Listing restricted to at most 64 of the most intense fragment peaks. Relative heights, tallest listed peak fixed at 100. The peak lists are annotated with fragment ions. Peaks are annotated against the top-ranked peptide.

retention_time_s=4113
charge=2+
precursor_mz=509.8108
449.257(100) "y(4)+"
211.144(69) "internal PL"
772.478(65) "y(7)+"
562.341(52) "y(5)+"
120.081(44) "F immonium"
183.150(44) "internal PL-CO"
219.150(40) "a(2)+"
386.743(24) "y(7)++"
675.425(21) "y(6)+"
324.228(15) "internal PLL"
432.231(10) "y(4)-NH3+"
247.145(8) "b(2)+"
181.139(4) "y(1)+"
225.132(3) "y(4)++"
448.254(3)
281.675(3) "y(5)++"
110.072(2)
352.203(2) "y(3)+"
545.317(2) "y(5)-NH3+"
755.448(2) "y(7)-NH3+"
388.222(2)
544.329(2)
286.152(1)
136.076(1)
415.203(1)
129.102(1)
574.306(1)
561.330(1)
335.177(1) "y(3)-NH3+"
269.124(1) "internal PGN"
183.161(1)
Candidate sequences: {"FVPLLPGNR[Label:13C(6)]": "99%"}
PTMs: a heavy SILAC label on R9; Elemental formula: C42[13C]6H77N13O11; Mass error: +0.4 ppm; Share of listed intensity explained: 97%; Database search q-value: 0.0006; Species: Homo sapiens; Precursor neutral mass: 1017.607 Da

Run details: The sample derives from Homo sapiens. The sample: strain: SNU-1; material: cells; health: stomach cancer; fraction: fraction 7. Enzyme: trypsin. MS instrument: Q Exactive | fragmentation: HCD.